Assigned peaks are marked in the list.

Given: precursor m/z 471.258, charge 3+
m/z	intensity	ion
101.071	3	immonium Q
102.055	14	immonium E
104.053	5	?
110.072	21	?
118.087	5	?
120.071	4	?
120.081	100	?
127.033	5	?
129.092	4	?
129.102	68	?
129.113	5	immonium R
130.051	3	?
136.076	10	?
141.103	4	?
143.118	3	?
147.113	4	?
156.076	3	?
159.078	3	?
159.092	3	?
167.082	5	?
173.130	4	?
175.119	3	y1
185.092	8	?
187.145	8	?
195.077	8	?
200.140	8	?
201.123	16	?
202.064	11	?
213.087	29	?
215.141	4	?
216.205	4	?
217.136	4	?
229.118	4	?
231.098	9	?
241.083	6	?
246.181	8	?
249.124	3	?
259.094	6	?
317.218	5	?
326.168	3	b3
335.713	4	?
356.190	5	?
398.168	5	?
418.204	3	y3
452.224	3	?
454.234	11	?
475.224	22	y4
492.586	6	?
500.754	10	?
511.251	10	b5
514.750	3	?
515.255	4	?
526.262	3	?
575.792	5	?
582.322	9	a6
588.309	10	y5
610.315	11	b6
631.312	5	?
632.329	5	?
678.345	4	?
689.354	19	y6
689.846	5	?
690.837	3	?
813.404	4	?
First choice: LPDGQVITIGNER
Assignment confidence: 0.90
PTMs: none
Calculated mass: 1410.7467 Da
Matched intensity: 19%
Measured neutral mass: 1410.752 Da
Stretches of unproven order: L1-D3, G4-Q5, N11-E12

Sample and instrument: The material is from Siniperca chuatsi. Recorded for this sample: material: fermented fish (Chouguiyu); treatment: spontaneous fermentation; time: 8 days fermentation; extract: peptide extract (0.01 M HCl, ethanol deproteinised). No enzymatic digestion preceded the measurement of these peptides. Fragmentation: HCD; instrument: Q Exactive HF.